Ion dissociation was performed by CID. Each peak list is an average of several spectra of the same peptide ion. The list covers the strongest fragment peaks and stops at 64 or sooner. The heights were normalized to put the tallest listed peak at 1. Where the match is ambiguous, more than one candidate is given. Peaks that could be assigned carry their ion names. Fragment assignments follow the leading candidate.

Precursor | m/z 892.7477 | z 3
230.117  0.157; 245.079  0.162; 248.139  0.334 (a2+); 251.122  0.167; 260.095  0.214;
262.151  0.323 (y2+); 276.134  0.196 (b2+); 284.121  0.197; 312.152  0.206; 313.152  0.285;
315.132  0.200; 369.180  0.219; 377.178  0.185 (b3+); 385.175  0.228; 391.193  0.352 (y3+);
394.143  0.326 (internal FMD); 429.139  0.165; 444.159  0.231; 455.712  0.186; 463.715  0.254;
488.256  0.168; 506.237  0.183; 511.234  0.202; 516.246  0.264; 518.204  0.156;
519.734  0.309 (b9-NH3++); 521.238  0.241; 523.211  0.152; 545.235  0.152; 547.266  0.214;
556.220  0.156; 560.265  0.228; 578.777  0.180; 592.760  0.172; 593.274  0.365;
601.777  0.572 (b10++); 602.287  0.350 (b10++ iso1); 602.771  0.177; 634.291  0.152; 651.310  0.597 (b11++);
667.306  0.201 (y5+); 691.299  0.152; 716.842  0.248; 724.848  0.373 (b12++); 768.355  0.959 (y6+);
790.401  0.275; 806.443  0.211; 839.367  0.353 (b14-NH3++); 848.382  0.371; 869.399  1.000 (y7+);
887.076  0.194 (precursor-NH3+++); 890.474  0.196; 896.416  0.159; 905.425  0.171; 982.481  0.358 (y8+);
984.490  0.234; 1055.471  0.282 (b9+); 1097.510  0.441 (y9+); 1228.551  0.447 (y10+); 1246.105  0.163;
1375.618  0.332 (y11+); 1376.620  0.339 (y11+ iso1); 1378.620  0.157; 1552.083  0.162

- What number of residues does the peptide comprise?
  Length: 22 residues.

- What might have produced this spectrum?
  {"QFTYKDGSQFVFMDLTTFEESR": "very strong, 99%"}